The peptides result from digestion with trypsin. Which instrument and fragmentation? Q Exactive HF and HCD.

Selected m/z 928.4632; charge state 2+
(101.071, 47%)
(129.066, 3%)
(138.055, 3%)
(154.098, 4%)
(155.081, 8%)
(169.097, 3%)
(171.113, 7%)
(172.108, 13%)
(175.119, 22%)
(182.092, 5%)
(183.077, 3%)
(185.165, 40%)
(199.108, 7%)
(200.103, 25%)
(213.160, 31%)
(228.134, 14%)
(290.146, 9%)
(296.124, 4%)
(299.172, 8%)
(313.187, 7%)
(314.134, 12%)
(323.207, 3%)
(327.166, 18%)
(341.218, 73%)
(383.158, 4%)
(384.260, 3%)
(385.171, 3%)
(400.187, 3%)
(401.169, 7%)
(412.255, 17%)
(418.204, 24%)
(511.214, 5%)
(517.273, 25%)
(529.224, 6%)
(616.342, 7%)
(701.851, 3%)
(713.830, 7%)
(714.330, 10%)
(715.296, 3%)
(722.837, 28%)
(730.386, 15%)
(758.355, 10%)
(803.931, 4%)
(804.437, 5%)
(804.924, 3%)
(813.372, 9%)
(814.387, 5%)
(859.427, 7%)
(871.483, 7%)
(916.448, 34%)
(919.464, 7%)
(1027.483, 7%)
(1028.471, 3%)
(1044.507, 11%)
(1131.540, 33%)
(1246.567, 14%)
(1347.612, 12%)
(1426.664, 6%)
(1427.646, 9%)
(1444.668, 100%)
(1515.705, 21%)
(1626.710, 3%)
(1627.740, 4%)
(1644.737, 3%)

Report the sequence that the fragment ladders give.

Given a precursor m/z of 928.4632 and a charge of 2+, the neutral mass equals 1854.912 Da.

y ions read from the C-terminal end; the starting point is water plus a proton (19.018):
y1 175.119: +156.101 = R
y2 290.146: +115.027 = D
y3 418.204: +128.058 = Q
y4 517.273: +99.069 = V
y5 616.342: +99.069 = V
y6 730.386: +114.044 = N
y7 859.427: +129.041 = E
y8 916.448: +57.021 = G
y9 1044.507: +128.059 = Q
y10 1131.540: +87.033 = S
y11 1246.567: +115.027 = D
y12 1347.612: +101.045 = T
y13 1444.668: +97.056 = P
y14 1515.705: +71.037 = A
What remains between the final y ion and the whole peptide (MH+)? 340.21 = a gap, left open

b ladder from the N-terminus, baseline proton = 1.007:
b2 213.160: +212.153 = a gap (could be L/I + V, in either order)
b3 341.218: +128.058 = Q
b4 412.255: +71.037 = A

Together the steps give [gap 212.153]QAPTDSQGENVVQDR, with each open stretch written as its mass.

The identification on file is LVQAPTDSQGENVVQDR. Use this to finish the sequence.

Gap 212.153 -> LV (212.152)
Peptide mass: 1854.907 Da (calculated).

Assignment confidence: confident, 99%
What each peak is: 1444.668 y13, 341.218 b3, 101.071 immonium Q, 185.165 a2, 916.448 y8, 1131.540 y10, 213.160 b2, 722.837 y13++, 200.103 int QA, 517.273 y4, 418.204 y3, 175.119 y1, 1515.705 y14, 412.255 b4, 730.386 y6, 228.134 int VQ, 1246.567 y11, 172.108 int QA-CO, 314.134 int PTD, 1347.612 y12, 1044.507 y9, 758.355 y14++, 714.330 y13-NH3++, 813.372 y15-H2O++, 290.146 y2, 1427.646 y13-NH3, 299.172 int VQA, 859.427 y7, 713.830 y13-H2O++, 199.108 int PT, 171.113 int PT-CO, 313.187 int NVV, 1027.483 y9-NH3, 919.464 precursor-H2O++, 401.169 int PTDS, 616.342 y5, 1426.664 y13-H2O, 529.224 int PTDSQ, 296.124 int PTD-H2O, 384.260 a4, 323.207 b3-H2O, 385.171 int APTD, 169.097 int AP